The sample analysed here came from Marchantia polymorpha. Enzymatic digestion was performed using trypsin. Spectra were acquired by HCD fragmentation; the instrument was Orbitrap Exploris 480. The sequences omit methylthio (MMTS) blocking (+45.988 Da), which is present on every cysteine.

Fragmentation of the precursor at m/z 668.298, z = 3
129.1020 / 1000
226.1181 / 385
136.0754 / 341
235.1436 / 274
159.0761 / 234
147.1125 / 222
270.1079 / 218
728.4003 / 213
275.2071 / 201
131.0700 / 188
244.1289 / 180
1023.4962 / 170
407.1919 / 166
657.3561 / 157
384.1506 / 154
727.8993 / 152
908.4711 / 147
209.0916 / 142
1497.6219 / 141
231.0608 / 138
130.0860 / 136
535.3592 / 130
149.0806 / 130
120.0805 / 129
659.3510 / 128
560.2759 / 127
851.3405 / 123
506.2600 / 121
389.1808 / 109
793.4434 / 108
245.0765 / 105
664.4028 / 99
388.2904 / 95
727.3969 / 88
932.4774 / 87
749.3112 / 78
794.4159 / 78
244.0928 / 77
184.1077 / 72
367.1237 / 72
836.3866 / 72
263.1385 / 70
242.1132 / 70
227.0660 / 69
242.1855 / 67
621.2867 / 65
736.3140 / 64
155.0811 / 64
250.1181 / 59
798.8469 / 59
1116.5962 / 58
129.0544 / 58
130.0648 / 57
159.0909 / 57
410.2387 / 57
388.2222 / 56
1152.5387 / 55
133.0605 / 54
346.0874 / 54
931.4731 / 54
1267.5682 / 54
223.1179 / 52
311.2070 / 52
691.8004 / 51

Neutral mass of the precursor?
It is 2001.872 Da, since (m/z − 1.00728) × 3 gives that value.

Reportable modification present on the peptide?
Negative.

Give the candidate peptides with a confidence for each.
DKYVDDDEDDEEFLKK
Assignment confidence: confident, 99%

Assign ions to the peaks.
120.0805 F immonium, 129.1020 y1-H2O, 130.0860 y1-NH3, 136.0754 Y immonium, 147.1125 y1, 226.1181 b2-H2O, 227.0660 int DE-H2O, 231.0608 int DD, 235.1436 int YV-CO, 242.1855 int LK, 244.1289 b2, 245.0765 int DE, 263.1385 int YV, 275.2071 y2, 346.0874 int DDD, 388.2222 y6-H2O++, 388.2904 y3, 389.1808 b3-H2O, 407.1919 b3, 506.2600 b4, 535.3592 y4, 621.2867 b5, 664.4028 y5, 691.8004 y11++, 736.3140 b6, 749.3112 y12++, 793.4434 y6, 798.8469 y13++, 851.3405 b7, 908.4711 y7, 1023.4962 y8, 1152.5387 y9, 1267.5682 y10, 1497.6219 y12

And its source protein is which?
RanBP2-type domain-containing protein (AXG93_115s1750, A0A176W657), residues 690 to 705.